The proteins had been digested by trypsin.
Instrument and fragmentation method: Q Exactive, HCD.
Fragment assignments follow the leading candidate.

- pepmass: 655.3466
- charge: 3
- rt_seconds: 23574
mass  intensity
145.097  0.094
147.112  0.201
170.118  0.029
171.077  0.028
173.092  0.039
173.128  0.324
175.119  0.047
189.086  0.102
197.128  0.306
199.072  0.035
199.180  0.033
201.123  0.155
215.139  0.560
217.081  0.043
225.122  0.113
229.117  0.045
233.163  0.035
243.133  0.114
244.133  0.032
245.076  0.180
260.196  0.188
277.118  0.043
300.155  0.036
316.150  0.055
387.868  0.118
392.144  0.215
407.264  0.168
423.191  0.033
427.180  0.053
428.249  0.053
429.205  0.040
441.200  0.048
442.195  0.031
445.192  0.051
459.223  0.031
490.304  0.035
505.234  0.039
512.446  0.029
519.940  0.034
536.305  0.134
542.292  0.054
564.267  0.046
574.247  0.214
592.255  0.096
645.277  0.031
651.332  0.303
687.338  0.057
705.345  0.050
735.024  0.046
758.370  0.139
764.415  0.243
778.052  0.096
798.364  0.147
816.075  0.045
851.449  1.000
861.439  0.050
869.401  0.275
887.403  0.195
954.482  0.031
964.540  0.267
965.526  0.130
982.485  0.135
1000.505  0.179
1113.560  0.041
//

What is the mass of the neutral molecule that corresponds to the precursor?
1963.018 Da = 3 × (m/z − 1.00728).

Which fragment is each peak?
147.11 [y1], 260.20 [y2], 407.26 [y3], 536.31 [y4], 651.33 [y5], 764.42 [y6], 851.45 [y7], 964.54 [y8], 243.13 [b2], 887.40 [b8], 225.12 [b2-H2O], 441.20 [b4-H2O], 798.36 [b7-H2O], 869.40 [b8-H2O], 982.49 [b9-H2O], 215.14 [a2], 173.13 [int IS-CO], 189.09 [int DT-CO], 199.07 [int DT-H2O], 201.12 [int IS], 217.08 [int DT], 229.12 [int ID], 245.08 [int DE], 277.12 [int EF], 300.16 [int DAL], 316.15 [int SLD], 392.14 [int DEF], 428.25 [int KDAL], 429.21 [int NKDA], 445.19 [int SLDE]

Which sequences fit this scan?
EIDTNKDALISLDEFIK [confident]

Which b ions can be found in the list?
b2 and b8.

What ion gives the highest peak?
m/z 851.449 corresponds to y7, i.e. the last 7 residues (SLDEFIK), charge 1+.